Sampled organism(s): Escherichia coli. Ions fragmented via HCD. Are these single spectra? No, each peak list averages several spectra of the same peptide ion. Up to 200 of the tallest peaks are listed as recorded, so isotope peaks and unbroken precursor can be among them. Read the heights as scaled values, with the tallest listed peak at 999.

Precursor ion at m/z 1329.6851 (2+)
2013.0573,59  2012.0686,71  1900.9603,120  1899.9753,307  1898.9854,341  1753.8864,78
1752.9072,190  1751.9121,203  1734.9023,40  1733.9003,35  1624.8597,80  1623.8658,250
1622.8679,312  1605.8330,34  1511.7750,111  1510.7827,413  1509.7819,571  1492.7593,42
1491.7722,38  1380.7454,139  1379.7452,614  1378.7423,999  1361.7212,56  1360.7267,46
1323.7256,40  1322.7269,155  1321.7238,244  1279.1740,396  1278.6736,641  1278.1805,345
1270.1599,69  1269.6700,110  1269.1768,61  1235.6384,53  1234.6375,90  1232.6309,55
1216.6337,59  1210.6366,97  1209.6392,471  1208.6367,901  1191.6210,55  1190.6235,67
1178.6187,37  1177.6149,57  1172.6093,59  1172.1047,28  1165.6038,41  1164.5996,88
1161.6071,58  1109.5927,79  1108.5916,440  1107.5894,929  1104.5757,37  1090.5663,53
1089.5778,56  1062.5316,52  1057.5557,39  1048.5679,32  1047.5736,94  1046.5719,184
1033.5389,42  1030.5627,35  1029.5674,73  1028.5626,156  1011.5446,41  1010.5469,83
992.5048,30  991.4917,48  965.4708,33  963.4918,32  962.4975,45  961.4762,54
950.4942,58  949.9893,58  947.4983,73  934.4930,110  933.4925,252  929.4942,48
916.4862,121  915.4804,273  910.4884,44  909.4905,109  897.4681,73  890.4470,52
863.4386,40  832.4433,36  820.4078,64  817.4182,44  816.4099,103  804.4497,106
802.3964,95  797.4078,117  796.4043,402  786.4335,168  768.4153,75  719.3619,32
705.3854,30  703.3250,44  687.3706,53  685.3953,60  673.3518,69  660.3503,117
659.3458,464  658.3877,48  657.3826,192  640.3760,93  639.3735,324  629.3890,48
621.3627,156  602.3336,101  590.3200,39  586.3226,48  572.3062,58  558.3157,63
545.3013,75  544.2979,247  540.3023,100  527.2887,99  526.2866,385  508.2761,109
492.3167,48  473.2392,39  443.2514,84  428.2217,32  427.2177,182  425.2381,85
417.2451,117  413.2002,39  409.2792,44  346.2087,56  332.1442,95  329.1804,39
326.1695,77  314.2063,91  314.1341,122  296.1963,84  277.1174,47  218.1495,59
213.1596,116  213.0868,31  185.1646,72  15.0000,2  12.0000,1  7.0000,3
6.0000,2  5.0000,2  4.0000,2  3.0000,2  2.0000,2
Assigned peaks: 218.1495: y2; 346.2087: y3; 417.2451: y4; 863.4386: y16(2+); 213.1596: b2; 314.2063: b3; 443.2514: b4; 544.2979: b5; 657.3826: b6; 804.4497: b7; 933.4925: b8; 1046.5719: b9; 1177.6149: b10; 1234.6375: b11; 329.1804: y3-NH3; 296.1963: b3-H2O; 425.2381: b4-H2O; 526.2866: b5-H2O; 639.3735: b6-H2O; 786.4335: b7-H2O; 915.4804: b8-H2O; 1028.5626: b9-H2O; 1216.6337: b11-H2O; 185.1646: a2; 629.3890: a6; 314.1341: internal-TET-H2O; 332.1442: internal-TET; 527.2887: b5-H2O 13C; 545.3013: b5 13C; 640.3760: b6-H2O 13C; 658.3877: b6 13C; 916.4862: b8-H2O 13C; 934.4930: b8 13C; 1029.5674: b9-H2O 13C; 1030.5627: b9-H2O 13C2; 1047.5736: b9 13C; 1048.5679: b9 13C2; 1178.6187: b10 13C; 1235.6384: b11 13C
ID: VLTETIFELMGITPTLHC[+57.0215]GQAQAK (confidence 99%)
PTMs: carbamidomethylation on C18; Molecular formula: C117H192N30O36S2; Calculated mass: 2657.3557 Da; Intensity explained: 23%; Bond coverage: 13 of 23; Residues the ladder does not order: V1-L2, I12-Q20, A23-K24